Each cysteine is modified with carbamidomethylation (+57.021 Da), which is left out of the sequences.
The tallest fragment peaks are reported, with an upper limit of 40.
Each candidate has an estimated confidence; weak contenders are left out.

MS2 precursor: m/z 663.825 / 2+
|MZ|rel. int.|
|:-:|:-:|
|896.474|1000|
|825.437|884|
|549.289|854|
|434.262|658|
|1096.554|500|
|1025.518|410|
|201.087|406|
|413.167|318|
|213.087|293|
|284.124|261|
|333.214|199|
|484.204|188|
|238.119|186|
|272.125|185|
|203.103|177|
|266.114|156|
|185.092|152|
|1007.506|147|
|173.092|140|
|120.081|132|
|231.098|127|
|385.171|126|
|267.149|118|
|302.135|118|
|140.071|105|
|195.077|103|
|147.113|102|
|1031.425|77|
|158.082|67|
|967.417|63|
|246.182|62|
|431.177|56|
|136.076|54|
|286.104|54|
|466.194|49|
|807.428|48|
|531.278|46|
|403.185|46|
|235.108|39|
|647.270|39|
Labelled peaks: 147.113 (y1 +K), 246.182 (y2 +V), 333.214 (y3 +S), 434.262 (y4 +T), 549.289 (y5 +N(+0.98)), 825.437 (y7 +YL), 896.474 (y8 +A), 1025.518 (y9 +E), 1096.554 (y10 +A), 231.098 (b2 +ET), 302.135 (b3 +A), 431.177 (b4 +E), 531.278 (y5-18), 807.428 (y7-18), 1007.506 (y9-18), 213.087 (b2-18), 284.124 (b3-18), 413.167 (b4-18), 484.204 (b5-18), 647.270 (b6-18), 203.103 (a2), 403.185 (a4), 173.092 (TA internal), 201.087 (AE internal), 235.108 (AY internal), 272.125 (AEA internal), 136.076 (Imm-Y)
Rank 1: ETAEAYLN(+0.98)TSVK (secure)
Molecular formula: C57H91N13O23
Bond coverage: 9 of 11
Measured neutral mass: 1325.635 Da
Order not shown by the fragments: E1-T2, Y6-L7

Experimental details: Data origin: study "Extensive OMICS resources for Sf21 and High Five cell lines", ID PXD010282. The study's record names Spodoptera frugiperda and Trichoplusia ni. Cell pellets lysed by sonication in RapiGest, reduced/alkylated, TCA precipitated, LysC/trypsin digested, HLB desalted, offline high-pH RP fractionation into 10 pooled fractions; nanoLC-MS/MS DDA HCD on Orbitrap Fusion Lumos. Conditions of this sample: strain: High Five; material: cells; extract: tryptic peptides, high pH reversed-phase prefractionated; method: MaxQuant Andromeda peak list, HCD FTMS. Digestion of the proteins employed trypsin. Fragment m/z values are singly charged equivalents where a charge could be assigned, and as recorded otherwise.